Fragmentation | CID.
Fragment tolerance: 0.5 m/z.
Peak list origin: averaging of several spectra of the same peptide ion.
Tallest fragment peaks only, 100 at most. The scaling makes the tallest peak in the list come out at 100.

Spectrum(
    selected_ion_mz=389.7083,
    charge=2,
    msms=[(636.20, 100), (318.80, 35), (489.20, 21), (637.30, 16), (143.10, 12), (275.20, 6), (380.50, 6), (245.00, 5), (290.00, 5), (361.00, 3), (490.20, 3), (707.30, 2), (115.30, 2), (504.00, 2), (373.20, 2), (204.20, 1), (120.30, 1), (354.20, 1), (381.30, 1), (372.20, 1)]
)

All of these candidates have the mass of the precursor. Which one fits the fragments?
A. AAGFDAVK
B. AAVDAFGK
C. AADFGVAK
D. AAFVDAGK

Option D, AAFVDAGK. Matched b and y ion counts: 6 for A, 6 for B, 5 for C and 11 for D.

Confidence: 99%
Annotated peaks: 275.20 y(3)+; 489.20 y(5)+; 245.00 y(5)++; 636.20 y(6)+; 318.80 y(6)++; 707.30 y(7)+; 143.10 b(2)+; 290.00 b(3)+; 380.50 prec-H2O++; 490.20 y(5)+ isotope; 637.30 y(6)+ isotope